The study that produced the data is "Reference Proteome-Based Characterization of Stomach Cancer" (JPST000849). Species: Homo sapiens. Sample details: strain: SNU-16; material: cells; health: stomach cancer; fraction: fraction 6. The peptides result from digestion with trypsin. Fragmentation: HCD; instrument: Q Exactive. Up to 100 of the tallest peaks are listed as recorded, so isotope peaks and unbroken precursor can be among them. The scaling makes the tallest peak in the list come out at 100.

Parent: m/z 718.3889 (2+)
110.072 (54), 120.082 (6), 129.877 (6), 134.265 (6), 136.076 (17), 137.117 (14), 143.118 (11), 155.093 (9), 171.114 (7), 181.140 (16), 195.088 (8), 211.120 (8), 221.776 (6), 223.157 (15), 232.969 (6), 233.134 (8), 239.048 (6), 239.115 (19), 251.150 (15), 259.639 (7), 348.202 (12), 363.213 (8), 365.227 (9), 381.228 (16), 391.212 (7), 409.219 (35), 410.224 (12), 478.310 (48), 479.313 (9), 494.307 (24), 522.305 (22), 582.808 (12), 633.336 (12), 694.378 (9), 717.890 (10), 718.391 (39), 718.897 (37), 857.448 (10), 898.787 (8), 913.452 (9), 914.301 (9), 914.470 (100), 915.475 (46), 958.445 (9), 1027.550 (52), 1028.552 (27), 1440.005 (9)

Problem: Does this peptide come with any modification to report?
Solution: Yes. Mods: a heavy SILAC label on R13.

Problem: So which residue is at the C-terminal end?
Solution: Arginine, symbol R.

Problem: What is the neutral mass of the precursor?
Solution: Evaluating 2 × (m/z − 1.00728) gives 1434.763 Da.

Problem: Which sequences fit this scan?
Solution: GITHIGYTDLPSR[Label:13C(6)]
P(correct): 99%
Close rivals: none

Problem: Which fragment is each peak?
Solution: 181.14 y1, 365.23 y3, 478.31 y4, 694.38 y6, 857.45 y7, 914.47 y8, 1027.55 y9, 582.81 y10++, 633.34 y11++, 171.11 b2, 409.22 b4, 522.31 b5, 251.15 y2-NH3, 348.20 y3-NH3, 391.21 b4-H2O, 143.12 a2, 381.23 a4, 494.31 a5, 718.39 p++, 211.12 internal TH-CO, 239.12 internal TH, 110.07 imm(H), 136.08 imm(Y), 410.22 b4 isotope, 479.31 y4 isotope, 718.90 p++ isotope, 915.48 y8 isotope, 1028.55 y9 isotope

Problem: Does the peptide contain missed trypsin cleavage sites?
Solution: No missed cleavages.

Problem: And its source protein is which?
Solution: NAD(P) transhydrogenase, mitochondrial (NNT, Q13423), residues 367 to 379.

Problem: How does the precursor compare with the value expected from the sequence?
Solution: Calculated m/z 718.3854 implies an error of +4.9 ppm.

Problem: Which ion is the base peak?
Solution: What appears at m/z 914.470 is y8, namely the last 8 residues (GYTDLPSR), charge 1+.